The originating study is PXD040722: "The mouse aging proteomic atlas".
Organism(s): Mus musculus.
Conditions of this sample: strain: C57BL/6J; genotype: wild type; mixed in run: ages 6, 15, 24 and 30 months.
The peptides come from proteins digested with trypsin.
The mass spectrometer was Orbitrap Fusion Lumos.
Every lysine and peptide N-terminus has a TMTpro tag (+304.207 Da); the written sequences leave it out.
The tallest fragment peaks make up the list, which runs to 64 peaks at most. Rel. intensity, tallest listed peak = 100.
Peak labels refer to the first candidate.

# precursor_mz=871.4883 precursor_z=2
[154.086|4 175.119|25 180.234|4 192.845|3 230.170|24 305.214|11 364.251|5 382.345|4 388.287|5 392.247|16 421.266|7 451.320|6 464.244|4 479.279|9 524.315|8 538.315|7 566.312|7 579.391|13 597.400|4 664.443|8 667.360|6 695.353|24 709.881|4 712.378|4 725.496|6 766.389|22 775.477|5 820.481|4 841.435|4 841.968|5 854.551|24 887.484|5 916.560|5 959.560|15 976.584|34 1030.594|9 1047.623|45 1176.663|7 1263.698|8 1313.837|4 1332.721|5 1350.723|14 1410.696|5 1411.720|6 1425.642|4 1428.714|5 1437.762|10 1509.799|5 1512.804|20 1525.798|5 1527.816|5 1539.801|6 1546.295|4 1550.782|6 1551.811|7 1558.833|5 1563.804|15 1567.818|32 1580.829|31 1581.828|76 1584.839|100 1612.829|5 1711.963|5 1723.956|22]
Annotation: y1 = 175.119, y3 = 664.443, y6 = 976.584, y7 = 1047.623, y7(2+) = 524.315, y8 = 1176.663, y9 = 1263.698, y10 = 1350.723, b1 = 392.247, b2 = 479.279, b3 = 566.312, b4 = 695.353, b5 = 766.389, y4-NH3 = 775.477, y6-NH3 = 959.560, y7-NH3 = 1030.594, y10-H2O = 1332.721, y10-NH3(2+) = 667.360, a1 = 364.251, a3 = 538.315, cleaved tag = 305.214
Assignment: SSSEAPSQGKR 99%
Mods: only the fixed ones | Molecular formula: C60[13C]14H126N18[15N]4O25 | Precursor mass error: +0.3 ppm | Intensity explained: 36% | Bond coverage: 7 of 10 | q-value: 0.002 | Peptide ends: one end was not made by the enzyme | Order not shown by the fragments: P6-Q8, G9-K10